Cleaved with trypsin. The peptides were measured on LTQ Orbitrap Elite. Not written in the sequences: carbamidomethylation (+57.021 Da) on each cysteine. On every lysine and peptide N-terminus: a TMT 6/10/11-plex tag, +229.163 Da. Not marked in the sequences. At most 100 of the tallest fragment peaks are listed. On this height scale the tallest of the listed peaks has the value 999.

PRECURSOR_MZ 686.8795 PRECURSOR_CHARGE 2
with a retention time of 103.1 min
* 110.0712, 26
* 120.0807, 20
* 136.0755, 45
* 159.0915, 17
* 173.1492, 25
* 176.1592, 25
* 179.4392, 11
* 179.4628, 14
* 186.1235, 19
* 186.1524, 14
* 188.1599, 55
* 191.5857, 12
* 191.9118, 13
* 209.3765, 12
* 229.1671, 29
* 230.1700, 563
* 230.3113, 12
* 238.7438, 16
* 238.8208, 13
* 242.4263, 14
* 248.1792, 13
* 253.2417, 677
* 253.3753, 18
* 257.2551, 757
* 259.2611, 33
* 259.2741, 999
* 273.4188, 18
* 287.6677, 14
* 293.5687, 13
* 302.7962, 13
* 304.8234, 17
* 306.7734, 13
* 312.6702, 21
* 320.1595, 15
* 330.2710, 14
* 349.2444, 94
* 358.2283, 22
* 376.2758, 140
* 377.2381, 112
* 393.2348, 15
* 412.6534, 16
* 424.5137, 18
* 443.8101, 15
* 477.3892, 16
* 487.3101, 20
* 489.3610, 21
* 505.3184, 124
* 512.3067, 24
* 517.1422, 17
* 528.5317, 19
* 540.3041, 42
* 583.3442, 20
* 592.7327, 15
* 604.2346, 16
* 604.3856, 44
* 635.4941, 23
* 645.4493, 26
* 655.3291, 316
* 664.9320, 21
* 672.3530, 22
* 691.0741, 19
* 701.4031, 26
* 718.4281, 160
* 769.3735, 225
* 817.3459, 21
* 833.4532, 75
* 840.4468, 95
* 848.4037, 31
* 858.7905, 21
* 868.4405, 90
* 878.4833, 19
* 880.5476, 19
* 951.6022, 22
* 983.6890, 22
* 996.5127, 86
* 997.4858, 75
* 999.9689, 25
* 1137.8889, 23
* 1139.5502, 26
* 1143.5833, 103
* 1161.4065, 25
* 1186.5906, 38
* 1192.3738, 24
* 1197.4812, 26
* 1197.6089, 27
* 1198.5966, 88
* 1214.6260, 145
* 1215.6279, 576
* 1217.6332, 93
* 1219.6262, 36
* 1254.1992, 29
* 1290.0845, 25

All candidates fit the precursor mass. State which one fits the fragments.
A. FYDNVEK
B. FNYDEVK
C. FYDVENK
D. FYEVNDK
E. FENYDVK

A.

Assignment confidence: 99%
Annotated peaks: immonium F (120.0807), immonium Y (136.0755), cleaved tag (230.1700), a1 (349.2444), y1 (376.2758), b1 (377.2381), y2-18 (487.3101), y2 (505.3184), a2 (512.3067), b2 (540.3041), y3 (604.3856), b3 (655.3291), y4-17 (701.4031), y4 (718.4281), b4 (769.3735), y5 (833.4532), a5 (840.4468), b5 (868.4405), y6 (996.5127), b6 (997.4858)